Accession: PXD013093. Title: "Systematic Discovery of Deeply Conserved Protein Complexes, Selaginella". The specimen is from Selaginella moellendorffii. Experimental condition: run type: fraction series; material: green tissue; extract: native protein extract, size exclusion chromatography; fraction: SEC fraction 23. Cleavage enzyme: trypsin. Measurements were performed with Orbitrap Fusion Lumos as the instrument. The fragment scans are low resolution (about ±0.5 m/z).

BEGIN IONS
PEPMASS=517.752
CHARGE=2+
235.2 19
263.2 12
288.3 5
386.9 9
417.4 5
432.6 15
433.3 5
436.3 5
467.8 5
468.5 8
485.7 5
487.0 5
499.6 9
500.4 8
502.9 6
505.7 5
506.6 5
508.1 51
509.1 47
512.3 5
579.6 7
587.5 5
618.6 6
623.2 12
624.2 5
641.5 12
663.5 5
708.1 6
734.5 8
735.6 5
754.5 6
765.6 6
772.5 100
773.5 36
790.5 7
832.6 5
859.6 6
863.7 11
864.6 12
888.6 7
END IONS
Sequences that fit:
1. YVMEDLHK: secure, 99%
Modifications: none
Explained intensity: 41%
Cleavages seen: 4 of 7
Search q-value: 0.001
Matched peaks: 235.2 (a2), 263.2 (b2), 386.9 (y6^2), 512.3 (y4), 641.5 (y5), 754.5 (y6-H2O), 772.5 (y6), 773.5 (y6 isotope), 888.6 (b7)